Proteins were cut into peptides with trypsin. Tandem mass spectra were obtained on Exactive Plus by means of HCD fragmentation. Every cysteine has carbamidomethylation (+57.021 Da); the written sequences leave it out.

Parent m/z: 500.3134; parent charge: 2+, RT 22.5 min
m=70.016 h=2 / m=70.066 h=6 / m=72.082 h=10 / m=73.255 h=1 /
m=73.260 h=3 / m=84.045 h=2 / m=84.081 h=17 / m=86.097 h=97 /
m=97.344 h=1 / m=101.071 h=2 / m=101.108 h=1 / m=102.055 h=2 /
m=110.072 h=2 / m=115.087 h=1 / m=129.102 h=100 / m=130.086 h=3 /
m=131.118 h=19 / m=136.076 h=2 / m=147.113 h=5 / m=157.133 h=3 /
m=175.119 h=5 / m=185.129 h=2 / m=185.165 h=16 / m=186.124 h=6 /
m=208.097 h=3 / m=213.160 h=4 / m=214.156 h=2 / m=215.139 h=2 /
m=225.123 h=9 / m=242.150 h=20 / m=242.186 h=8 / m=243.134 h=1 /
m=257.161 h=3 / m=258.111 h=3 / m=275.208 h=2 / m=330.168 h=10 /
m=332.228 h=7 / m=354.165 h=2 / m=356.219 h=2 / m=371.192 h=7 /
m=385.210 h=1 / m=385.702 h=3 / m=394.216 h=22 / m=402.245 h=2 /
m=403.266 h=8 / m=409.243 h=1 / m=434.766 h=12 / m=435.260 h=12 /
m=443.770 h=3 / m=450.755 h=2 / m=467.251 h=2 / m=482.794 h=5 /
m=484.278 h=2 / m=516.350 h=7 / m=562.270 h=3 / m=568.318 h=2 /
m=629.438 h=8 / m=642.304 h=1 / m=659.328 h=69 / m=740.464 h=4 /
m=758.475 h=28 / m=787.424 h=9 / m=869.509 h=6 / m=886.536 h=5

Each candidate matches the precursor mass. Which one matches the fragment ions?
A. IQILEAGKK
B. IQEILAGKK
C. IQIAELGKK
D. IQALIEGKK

Answer B: IQEILAGKK.

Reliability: 99%
Peaks accounted for:
84.045,immonium E-H2O
84.081,immonium K-NH3
86.097,immonium L/I
101.071,immonium Q
101.108,immonium K
102.055,immonium E
129.102,y1-H2O
130.086,y1-NH3
147.113,y1
157.133,int(LA-CO)
185.129,int(LA)
186.124,int(GK)
214.156,a2
215.139,int(EI-CO)
225.123,b2-NH3
242.150,b2
243.134,int(EI)
257.161,int(AGK)
258.111,int(QE)
275.208,y2
332.228,y3
354.165,b3-NH3
356.219,int(EIL)
371.192,b3
403.266,y4
434.766,y8-H2O 2+
435.260,y8-NH3 2+
443.770,y8 2+
467.251,b4-NH3
484.278,b4
516.350,y5
629.438,y6
740.464,y7-H2O
758.475,y7
869.509,y8-NH3
886.536,y8